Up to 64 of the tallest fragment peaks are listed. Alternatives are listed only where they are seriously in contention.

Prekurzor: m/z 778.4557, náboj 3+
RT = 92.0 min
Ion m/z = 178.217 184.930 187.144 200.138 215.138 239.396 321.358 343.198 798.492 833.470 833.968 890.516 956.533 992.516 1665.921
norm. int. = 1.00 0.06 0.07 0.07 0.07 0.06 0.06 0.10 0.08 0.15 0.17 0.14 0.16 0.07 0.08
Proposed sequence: TLQVLLPDLAAK(gg)ASPAASALIR 60%
Assigned peaks: 187.144 is a2; 215.138 is b2; 343.198 is b3; 798.492 is y8; 833.470 is y16^2; 833.968 is y16^2 M+1; 956.533 is y10; 1665.921 is y16

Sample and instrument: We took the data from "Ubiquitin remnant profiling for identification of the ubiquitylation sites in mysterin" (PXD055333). Material from Homo sapiens was analysed. Sample details: strain: HEK293T; material: cells; genotype: mysterin wild type overexpression; extract: K-ε-GG ubiquitin remnant peptide enrichment. Digest: trypsin. The fragmentation method was HCD, and the measurements were made on Orbitrap Fusion Lumos.